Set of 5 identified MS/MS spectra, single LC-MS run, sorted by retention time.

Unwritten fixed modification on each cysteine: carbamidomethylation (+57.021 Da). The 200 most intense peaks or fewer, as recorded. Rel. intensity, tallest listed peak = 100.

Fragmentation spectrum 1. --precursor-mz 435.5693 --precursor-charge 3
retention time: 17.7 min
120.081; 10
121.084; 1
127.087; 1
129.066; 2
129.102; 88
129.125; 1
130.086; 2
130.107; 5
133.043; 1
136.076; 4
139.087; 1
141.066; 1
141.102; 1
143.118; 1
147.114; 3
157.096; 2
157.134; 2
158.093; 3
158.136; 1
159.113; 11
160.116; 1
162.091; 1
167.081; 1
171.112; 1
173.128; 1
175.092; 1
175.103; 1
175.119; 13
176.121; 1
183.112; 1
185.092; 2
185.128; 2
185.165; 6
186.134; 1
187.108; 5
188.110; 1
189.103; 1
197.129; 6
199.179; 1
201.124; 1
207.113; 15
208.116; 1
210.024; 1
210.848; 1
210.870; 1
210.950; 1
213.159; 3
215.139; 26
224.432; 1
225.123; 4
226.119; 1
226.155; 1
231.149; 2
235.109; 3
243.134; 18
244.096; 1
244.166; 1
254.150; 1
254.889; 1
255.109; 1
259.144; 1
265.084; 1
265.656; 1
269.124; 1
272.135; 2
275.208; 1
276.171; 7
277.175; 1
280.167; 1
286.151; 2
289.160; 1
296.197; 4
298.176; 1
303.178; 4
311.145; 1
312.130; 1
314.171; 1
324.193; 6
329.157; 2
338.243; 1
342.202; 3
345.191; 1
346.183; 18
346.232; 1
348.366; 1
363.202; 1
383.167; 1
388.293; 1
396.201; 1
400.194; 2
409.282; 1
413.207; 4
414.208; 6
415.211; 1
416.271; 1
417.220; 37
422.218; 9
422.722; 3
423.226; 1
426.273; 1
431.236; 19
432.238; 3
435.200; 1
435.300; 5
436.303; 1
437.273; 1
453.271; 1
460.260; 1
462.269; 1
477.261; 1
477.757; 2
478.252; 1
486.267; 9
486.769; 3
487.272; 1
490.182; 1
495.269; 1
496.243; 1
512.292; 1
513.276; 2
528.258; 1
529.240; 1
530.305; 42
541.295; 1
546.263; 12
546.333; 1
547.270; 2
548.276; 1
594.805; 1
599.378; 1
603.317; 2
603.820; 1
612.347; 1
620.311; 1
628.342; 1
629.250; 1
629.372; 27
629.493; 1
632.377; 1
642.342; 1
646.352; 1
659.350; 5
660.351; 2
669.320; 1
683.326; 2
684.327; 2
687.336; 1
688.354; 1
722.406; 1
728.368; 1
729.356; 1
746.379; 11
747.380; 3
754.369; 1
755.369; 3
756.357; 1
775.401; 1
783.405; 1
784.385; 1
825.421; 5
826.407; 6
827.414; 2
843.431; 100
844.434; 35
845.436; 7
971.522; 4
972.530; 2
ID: VSFKPSLDQQR
Certainty: 99%
Modifications: none | Monoisotopic mass: 1303.6884 Da | Share of listed intensity explained: 43% | Protein: Inter-alpha-trypsin inhibitor heavy chain H3 (ITIH3, Q06033) | Neutral mass: 1303.686 Da
Interpreted peaks: y1 (175.119), y2 (303.178), y3 (431.236), y4 (546.263), y5 (659.350), y6 (746.379), y7 (843.431), y7^2 (422.218), y8 (971.522), y8^2 (486.267), y10^2 (603.317), b2 (187.108), b4 (462.269), b5^2 (280.167), b6 (646.352), y1-17 (158.093), y2-17 (286.151), y3-17 (414.208), y4-18 (528.258), y4-17 (529.240), y6-18 (728.368), y6-17 (729.356), y7-18 (825.421), y7-17 (826.407), y8-18^2 (477.261), y8-17^2 (477.757), y10-17^2 (594.805), b6-18 (628.342), a2 (159.113), int(PSL) (298.176), int(SFK-18) (345.191), int(SFK) (363.202), int(KPSL) (426.273), int(PSLDQQ) (669.320), imm. F (120.081), imm. F M+1 (121.084), a2 M+1 (160.116), y1 M+1 (176.121), b2 M+1 (188.110), y3-17 M+1 (415.211), y7^2 M+1 (422.722), y7^2 M+2 (423.226), y3 M+1 (432.238), y8^2 M+1 (486.769), y8^2 M+2 (487.272), y4 M+1 (547.270), y4 M+2 (548.276), y10^2 M+1 (603.820), y5 M+1 (660.351), y6 M+1 (747.380), y7-17 M+1 (827.414), y7 M+1 (844.434), y7 M+2 (845.436), y8 M+1 (972.530)

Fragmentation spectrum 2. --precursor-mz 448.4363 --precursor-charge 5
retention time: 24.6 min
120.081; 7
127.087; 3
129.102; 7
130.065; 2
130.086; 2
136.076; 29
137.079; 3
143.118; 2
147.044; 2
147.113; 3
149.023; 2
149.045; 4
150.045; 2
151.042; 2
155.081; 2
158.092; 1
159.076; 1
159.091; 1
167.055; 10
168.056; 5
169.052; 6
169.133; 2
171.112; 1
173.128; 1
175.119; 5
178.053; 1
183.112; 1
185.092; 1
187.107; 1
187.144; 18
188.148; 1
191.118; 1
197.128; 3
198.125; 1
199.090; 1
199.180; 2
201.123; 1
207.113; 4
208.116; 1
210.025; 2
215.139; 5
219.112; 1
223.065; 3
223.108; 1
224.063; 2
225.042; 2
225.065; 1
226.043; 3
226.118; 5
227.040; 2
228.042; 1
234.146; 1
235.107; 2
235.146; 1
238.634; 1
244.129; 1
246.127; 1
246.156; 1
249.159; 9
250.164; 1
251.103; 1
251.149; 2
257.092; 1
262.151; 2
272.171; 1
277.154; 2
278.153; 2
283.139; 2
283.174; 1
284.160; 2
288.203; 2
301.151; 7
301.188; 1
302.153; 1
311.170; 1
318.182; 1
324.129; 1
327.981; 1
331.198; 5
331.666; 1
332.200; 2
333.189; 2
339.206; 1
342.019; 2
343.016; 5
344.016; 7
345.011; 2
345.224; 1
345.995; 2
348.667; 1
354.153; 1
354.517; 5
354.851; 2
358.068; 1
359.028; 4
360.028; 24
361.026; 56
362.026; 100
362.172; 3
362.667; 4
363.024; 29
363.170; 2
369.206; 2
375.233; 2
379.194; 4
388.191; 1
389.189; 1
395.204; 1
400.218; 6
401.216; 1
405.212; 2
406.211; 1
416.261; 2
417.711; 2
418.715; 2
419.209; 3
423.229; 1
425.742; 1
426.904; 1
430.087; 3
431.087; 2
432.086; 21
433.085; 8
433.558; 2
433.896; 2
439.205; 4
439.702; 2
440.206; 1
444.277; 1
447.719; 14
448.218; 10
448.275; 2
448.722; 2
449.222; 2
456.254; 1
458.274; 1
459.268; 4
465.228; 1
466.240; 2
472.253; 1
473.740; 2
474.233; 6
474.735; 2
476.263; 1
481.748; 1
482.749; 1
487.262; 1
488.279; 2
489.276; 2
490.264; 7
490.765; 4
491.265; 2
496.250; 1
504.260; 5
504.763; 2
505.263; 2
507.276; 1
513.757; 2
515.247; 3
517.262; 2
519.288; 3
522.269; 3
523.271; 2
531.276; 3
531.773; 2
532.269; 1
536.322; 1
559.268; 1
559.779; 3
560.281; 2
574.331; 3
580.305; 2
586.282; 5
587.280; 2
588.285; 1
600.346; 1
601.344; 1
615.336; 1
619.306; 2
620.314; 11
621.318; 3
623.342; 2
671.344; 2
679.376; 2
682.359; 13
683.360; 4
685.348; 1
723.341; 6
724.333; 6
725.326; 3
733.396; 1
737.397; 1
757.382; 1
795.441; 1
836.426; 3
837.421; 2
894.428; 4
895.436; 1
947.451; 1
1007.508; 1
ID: KAEEEHLGILGPQLHADVGD(-h2o)K
Certainty: 90%
Modifications: dehydration on D20 | Monoisotopic mass: 2237.1440 Da | Share of listed intensity explained: 18% | Protein: Ceruloplasmin (CP, P00450) | Neutral mass: 2237.145 Da
Interpreted peaks: y1 (147.113), y2 (244.129), y3 (301.151), y4 (400.218), y5 (515.247), y6 (586.282), y7 (723.341), y7^2 (362.172), y8 (836.426), y8^2 (418.715), y9^2 (482.749), y10^2 (531.276), y10^3 (354.517), y11^2 (559.779), b6 (724.333), b6^2 (362.667), b7^2 (419.209), b8 (894.428), b9 (1007.508), b9^2 (504.260), y1-18 (129.102), y1-17 (130.086), y2-18 (226.118), y3-18 (283.139), y9-17 (947.451), y9-18^2 (473.740), y9-17^2 (474.233), y10-18^2 (522.269), b2-17 (183.112), b3-18 (311.170), b6-17^2 (354.153), b8-17^2 (439.205), b11-18^2 (580.305), a3 (301.188), y3 M+1 (302.153), y10^3 M+1 (354.851), b6^2 M+1 (363.170), b8-17^2 M+1 (439.702), b8-17^2 M+2 (440.206), y9-17^2 M+1 (474.735), b9^2 M+1 (504.763), b9^2 M+2 (505.263), y10^2 M+1 (531.773), y10^2 M+2 (532.269), y11^2 M+1 (560.281), y6 M+1 (587.280), y6 M+2 (588.285), b8 M+1 (895.436)

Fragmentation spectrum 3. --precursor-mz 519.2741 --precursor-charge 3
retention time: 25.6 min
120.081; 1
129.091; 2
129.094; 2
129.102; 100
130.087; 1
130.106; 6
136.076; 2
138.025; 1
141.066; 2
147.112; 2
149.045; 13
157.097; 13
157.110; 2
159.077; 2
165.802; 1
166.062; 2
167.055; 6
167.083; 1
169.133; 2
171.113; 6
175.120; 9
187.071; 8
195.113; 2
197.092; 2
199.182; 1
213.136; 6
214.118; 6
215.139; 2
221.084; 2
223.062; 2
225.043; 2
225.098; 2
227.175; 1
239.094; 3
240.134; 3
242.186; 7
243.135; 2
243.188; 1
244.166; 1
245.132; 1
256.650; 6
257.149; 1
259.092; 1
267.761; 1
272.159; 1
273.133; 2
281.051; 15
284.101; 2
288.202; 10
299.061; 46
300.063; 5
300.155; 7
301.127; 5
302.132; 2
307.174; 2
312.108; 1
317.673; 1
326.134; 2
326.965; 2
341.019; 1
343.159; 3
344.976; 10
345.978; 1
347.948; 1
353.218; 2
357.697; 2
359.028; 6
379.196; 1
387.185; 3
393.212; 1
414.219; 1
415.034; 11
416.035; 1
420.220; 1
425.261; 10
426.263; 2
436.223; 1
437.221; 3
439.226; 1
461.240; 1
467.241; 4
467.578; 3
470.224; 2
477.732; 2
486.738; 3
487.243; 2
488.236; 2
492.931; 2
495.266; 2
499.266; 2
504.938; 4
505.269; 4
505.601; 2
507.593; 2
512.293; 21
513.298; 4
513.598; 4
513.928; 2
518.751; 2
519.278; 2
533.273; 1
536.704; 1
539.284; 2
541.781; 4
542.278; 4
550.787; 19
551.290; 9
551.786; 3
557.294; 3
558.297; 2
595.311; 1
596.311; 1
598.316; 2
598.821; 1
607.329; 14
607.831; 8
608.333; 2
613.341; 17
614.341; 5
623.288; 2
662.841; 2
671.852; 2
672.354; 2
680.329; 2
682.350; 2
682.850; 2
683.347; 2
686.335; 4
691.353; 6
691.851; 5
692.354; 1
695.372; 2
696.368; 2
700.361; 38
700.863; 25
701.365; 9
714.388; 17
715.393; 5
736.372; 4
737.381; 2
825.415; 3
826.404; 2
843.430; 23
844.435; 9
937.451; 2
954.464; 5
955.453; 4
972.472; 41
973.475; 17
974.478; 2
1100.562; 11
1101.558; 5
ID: (carb)-IGEIKEETTSHLR
Certainty: 90%
Modifications: carbamylation on the N-terminus | Monoisotopic mass: 1554.8002 Da | Share of listed intensity explained: 70% | Neutral mass: 1554.800 Da
Interpreted peaks: y1 (175.120), y2 (288.202), y3 (425.261), y3^2 (213.136), y4 (512.293), y4^2 (256.650), y5 (613.341), y5^2 (307.174), y6 (714.388), y6^2 (357.697), y7 (843.430), y8 (972.472), y8^2 (486.738), y9 (1100.562), y9^2 (550.787), y10^2 (607.329), y11^2 (671.852), y12^2 (700.361), y12^3 (467.241), b1 (157.097), b2 (214.118), b3 (343.159), b12^2 (691.353), y1-18 (157.110), y4-17 (495.266), y5-17 (596.311), y7-18 (825.415), y7-17 (826.404), y8-18 (954.464), y8-17 (955.453), y8-18^2 (477.732), y9-18^2 (541.781), y9-17^2 (542.278), y11-18^2 (662.841), b6-18 (695.372), b12-18^2 (682.350), a1 (129.102), prec-17^3 (513.598), int(GE-28) (159.077), int(GE) (187.071), int(EI-28) (215.139), int(SH) (225.098), int(IK) (242.186), int(EI) (243.135), int(EE) (259.092), int(GEI) (300.155), int(KEE) (387.185), int(TSHL) (439.226), int(KEET) (488.236), a1 M+1 (130.106), int(IK) M+1 (243.188), y4^2 M+1 (257.149), y3 M+1 (426.263), y12^3 M+1 (467.578), y8^2 M+1 (487.243), y4 M+1 (513.298), prec-17^3 M+1 (513.928), y9^2 M+1 (551.290), y9^2 M+2 (551.786), y10^2 M+1 (607.831), y10^2 M+2 (608.333), y5 M+1 (614.341), y11^2 M+1 (672.354), b12-18^2 M+1 (682.850), b12-18^2 M+2 (683.347), b12^2 M+1 (691.851), b12^2 M+2 (692.354), y12^2 M+1 (700.863), y12^2 M+2 (701.365), y6 M+1 (715.393), y7 M+1 (844.435), y8 M+1 (973.475), y8 M+2 (974.478), y9 M+1 (1101.558)

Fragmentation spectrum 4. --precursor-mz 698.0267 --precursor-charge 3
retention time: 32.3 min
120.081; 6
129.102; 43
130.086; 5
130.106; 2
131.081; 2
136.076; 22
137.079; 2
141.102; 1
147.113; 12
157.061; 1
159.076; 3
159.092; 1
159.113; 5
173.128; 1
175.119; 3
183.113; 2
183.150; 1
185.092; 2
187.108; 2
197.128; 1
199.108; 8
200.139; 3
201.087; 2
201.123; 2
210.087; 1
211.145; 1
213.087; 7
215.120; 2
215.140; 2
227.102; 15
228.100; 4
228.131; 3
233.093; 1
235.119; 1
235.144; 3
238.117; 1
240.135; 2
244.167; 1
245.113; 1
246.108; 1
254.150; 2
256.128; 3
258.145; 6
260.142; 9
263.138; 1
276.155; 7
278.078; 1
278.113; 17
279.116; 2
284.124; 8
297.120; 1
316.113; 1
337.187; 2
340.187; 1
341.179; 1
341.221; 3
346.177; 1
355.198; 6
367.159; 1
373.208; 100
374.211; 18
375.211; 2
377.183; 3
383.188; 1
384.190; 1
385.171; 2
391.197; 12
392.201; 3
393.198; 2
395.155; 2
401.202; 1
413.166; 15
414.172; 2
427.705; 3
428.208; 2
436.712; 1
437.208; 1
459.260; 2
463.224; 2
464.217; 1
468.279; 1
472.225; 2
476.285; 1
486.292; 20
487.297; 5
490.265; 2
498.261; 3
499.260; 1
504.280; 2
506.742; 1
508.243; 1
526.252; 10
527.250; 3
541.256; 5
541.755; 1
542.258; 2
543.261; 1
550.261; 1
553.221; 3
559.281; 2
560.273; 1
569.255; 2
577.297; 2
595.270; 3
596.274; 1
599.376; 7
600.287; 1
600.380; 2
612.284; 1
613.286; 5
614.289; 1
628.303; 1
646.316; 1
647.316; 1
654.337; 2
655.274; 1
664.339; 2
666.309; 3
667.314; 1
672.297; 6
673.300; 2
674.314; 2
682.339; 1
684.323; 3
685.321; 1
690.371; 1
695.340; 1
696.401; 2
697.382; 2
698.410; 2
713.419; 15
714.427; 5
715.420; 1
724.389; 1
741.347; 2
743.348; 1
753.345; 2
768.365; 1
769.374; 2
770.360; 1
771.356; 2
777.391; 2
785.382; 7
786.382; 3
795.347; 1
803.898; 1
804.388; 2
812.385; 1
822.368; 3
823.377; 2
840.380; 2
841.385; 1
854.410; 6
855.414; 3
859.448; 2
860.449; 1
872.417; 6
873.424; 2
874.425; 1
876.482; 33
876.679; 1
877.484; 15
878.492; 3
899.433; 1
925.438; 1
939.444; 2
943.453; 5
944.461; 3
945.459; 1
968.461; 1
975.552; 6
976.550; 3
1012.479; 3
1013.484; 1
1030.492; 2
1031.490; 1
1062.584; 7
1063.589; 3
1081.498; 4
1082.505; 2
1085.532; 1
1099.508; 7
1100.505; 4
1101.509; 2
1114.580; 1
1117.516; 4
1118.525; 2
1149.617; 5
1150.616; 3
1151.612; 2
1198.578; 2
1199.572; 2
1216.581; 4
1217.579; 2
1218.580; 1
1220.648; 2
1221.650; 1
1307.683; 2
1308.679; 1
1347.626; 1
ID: MKPDAELSASSVYNLLPEK
Certainty: 99%
Modifications: none | Monoisotopic mass: 2091.0558 Da | Share of listed intensity explained: 80% | Protein: Alpha-2-macroglobulin (A2M, P01023) | Neutral mass: 2091.058 Da
Interpreted peaks: y1 (147.113), y2 (276.155), y3 (373.208), y3^2 (187.108), y4 (486.292), y5 (599.376), y6 (713.419), y7 (876.482), y8 (975.552), y9 (1062.584), y10 (1149.617), y11 (1220.648), y12 (1307.683), b2 (260.142), b4 (472.225), b6 (672.297), b7 (785.382), b7^2 (393.198), b8 (872.417), b8^2 (436.712), b9 (943.453), b10 (1030.492), b11 (1117.516), b12 (1216.581), b15^2 (803.898), y1-18 (129.102), y1-17 (130.086), y2-18 (258.145), y3-18 (355.198), y4-18 (468.279), y7-17 (859.448), b4-17^2 (228.100), b6-17 (655.274), b7-17 (768.365), b8-18 (854.410), b8-18^2 (427.705), b9-18 (925.438), b9-18^2 (463.224), b10-18 (1012.479), b10-18^2 (506.742), b11-18 (1099.508), b11-18^2 (550.261), b12-18 (1198.578), b12-17^2 (600.287), int(SA-28) (131.081), int(SA) (159.076), int(LS-28) (173.128), int(LS-18) (183.113), int(LP-28) (183.150), int(PD-28) (185.092), int(PE-28) (199.108), int(AE) (201.087), int(LS) (201.123), int(LP) (211.145), int(PD) (213.087), int(PE) (227.102), int(VY-28) (235.144), int(SAS) (246.108), int(VY) (263.138), int(YN) (278.113), int(PDA) (284.124), int(DAE) (316.113), int(LPE) (340.187), int(KPD) (341.179), int(VYN) (377.183), int(YNL) (391.197), int(AELS) (401.202), int(PDAE) (413.166), int(SVYN) (464.217), int(VYNL) (490.265), int(YNLL) (504.280), int(PDAEL) (526.252), int(PDAELS) (613.286), imm. Y (136.076), y1-18 M+1 (130.106), imm. Y M+1 (137.079), int(YN) M+1 (279.116), y3 M+1 (374.211), y3 M+2 (375.211), int(YNL) M+1 (392.201), int(PDAE) M+1 (414.172), b8-18^2 M+1 (428.208), y4 M+1 (487.297), int(PDAEL) M+1 (527.250), y5 M+1 (600.380), int(PDAELS) M+1 (614.289), b6 M+1 (673.300), y6 M+1 (714.427), b7 M+1 (786.382), b8-18 M+1 (855.414), y7-17 M+1 (860.449), b8 M+1 (873.424), b8 M+2 (874.425), y7 M+1 (877.484), y7 M+2 (878.492), b9 M+1 (944.461), b9 M+2 (945.459), y8 M+1 (976.550), b10-18 M+1 (1013.484), b10 M+1 (1031.490), y9 M+1 (1063.589), b11-18 M+1 (1100.505), b11-18 M+2 (1101.509), b11 M+1 (1118.525), y10 M+1 (1150.616), y10 M+2 (1151.612), b12-18 M+1 (1199.572), b12 M+1 (1217.579), b12 M+2 (1218.580), y11 M+1 (1221.650), y12 M+1 (1308.679)

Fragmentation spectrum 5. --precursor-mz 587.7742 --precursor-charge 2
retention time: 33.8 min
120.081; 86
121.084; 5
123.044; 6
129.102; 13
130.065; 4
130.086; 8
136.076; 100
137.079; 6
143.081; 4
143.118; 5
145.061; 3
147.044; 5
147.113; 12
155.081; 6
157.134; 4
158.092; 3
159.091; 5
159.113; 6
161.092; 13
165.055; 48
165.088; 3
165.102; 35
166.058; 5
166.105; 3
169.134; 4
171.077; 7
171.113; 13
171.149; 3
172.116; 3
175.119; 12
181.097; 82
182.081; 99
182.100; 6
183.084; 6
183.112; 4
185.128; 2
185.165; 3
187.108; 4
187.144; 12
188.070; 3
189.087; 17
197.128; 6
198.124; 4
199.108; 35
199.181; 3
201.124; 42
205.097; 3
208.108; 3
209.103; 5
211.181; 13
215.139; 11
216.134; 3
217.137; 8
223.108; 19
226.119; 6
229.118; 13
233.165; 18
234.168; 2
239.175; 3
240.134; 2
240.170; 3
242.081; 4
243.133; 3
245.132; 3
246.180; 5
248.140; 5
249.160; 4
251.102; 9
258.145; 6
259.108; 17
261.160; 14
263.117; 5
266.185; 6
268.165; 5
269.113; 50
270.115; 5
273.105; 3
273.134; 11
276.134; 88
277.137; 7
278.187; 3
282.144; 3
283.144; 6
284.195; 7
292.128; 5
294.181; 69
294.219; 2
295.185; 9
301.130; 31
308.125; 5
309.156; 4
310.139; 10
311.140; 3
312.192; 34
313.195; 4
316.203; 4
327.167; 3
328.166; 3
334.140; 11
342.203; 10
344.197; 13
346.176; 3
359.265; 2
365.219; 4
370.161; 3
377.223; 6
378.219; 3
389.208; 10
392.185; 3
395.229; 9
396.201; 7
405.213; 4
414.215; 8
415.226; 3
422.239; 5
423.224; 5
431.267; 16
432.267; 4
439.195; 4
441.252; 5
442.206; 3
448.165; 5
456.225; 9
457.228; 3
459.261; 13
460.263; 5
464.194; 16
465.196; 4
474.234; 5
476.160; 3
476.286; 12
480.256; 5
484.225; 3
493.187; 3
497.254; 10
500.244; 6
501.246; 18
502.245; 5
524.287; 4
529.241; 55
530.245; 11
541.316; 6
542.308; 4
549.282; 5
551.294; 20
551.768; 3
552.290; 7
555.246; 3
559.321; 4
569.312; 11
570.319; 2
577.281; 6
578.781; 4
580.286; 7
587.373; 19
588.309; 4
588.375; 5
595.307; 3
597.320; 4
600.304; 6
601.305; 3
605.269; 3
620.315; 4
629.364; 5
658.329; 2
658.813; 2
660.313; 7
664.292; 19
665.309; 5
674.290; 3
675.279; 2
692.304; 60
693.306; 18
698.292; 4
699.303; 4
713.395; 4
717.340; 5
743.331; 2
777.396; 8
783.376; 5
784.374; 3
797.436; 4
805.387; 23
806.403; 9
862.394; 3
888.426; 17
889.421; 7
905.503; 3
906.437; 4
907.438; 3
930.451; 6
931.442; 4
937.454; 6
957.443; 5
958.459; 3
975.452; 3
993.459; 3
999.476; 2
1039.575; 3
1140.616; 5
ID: DLYHYITSY
Certainty: 99%
Modifications: none | Monoisotopic mass: 1173.5342 Da | Share of listed intensity explained: 29% | Neutral mass: 1173.534 Da
Interpreted peaks: y1 (182.081), y2 (269.113), y3 (370.161), b2 (229.118), b3 (392.185), b4 (529.241), b5 (692.304), b6 (805.387), b7 (906.437), b8 (993.459), y2-18 (251.102), b5-18 (674.290), b7-18 (888.426), b8-18 (975.452), a2 (201.124), a4 (501.246), a6 (777.396), int(LYH) (414.215), int(YHY) (464.194), int(LYHY) (577.281), imm. Y (136.076), imm. Y M+1 (137.079), y1 M+1 (183.084), y2 M+1 (270.115), int(YHY) M+1 (465.196), a4 M+1 (502.245), b4 M+1 (530.245), b5 M+1 (693.306), b7 M+1 (907.438)

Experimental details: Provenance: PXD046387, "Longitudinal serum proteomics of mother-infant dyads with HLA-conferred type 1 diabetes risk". Source species: Homo sapiens. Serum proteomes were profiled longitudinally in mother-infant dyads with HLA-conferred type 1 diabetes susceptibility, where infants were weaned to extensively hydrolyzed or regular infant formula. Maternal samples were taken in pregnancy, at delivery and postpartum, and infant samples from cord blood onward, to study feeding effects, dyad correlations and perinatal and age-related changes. Experimental condition: material: serum; clinical group: HLA-conferred type 1 diabetes risk; time: time of delivery. The digest was prepared with trypsin. The instrument in this experiment was Q Exactive HF; ions were fragmented by HCD.